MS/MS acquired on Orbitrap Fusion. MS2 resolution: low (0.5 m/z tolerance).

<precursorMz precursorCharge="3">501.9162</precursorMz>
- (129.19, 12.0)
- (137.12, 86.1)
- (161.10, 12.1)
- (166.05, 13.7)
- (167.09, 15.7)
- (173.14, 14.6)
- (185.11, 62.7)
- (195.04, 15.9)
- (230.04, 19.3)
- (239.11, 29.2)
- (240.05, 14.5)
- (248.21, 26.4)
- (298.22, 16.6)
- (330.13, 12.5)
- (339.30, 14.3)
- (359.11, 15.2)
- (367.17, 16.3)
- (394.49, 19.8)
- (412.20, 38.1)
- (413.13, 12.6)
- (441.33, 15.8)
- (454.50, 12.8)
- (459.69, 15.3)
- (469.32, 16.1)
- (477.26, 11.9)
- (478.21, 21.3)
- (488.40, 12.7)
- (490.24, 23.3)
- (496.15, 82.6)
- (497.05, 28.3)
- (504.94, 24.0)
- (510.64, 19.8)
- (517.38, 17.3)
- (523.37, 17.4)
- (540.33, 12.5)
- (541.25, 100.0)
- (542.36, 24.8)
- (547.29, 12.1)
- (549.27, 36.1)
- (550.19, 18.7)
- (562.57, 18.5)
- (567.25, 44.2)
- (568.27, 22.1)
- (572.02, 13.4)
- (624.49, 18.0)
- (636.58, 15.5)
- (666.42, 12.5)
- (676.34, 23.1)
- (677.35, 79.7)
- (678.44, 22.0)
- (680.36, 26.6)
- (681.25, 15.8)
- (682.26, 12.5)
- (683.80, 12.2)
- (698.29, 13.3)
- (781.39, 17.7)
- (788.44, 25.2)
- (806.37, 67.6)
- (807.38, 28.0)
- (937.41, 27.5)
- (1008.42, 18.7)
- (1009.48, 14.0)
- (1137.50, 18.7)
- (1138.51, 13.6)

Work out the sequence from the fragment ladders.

The precursor, m/z 501.9162 with charge state 3+, has neutral mass 1502.727 Da.

We read the y series from the C-terminus, starting from water plus a proton (19.018):
y? 185.11: +166.09 = a gap, not read here
y? 298.22: +113.11 = L/I
y? 412.20: +113.98 = N
y? 541.25: +129.05 = E
y? 677.35: +136.10 = a gap, not read here
y? 806.37: +129.02 = E
y? 937.41: +131.04 = M
y? 1008.42: +71.01 = A
y? 1137.50: +129.08 = E
Last y ion to whole peptide (MH+): 366.23 = a gap, not read here

b series, N-terminal residue first, counted from a proton (1.007):
b2 239.11: +238.10 = a gap that may be H + T (this step gives no order)
b3 367.17: +128.06 = K/Q
b5 567.25: +200.08 = a gap that may be A + E, or L/I + S, or T + V (this step gives no order)
b6 698.29: +131.04 = M

Partial sequence: <238.10>(K/Q)EAME<136.10>ENL<166.09>. L is written for L/I.

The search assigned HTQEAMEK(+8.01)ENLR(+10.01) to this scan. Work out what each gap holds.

- HT: calculated 238.107, observed 238.10
- K(+8.01): calculated 136.109, observed 136.10
- R(+10.01): calculated 166.109, observed 166.09
Its calculated mass is 1502.727 Da, and the precursor gives 1502.727.

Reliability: confident, 99%
Fragment ions: y(1)-H2O (167.09) | y(1) (185.11) | b(2) (239.11) | y(2) (298.22) | y(5)++ (339.30) | b(3) (367.17) | y(3) (412.20) | y(3) M+1 (413.13) | y(7)++ (469.32) | y(8)++ (504.94) | y(4) (541.25) | y(4) M+1 (542.36) | b(5)-H2O (549.27) | b(5) (567.25) | b(5) M+1 (568.27) | y(5) (677.35) | y(5) M+1 (678.44) | y(11)++ (683.80) | b(6) (698.29) | y(6)-H2O (788.44) | y(6) (806.37) | y(6) M+1 (807.38) | y(7) (937.41) | y(8) (1008.42) | y(8) M+1 (1009.48) | y(9) (1137.50) | y(9) M+1 (1138.51)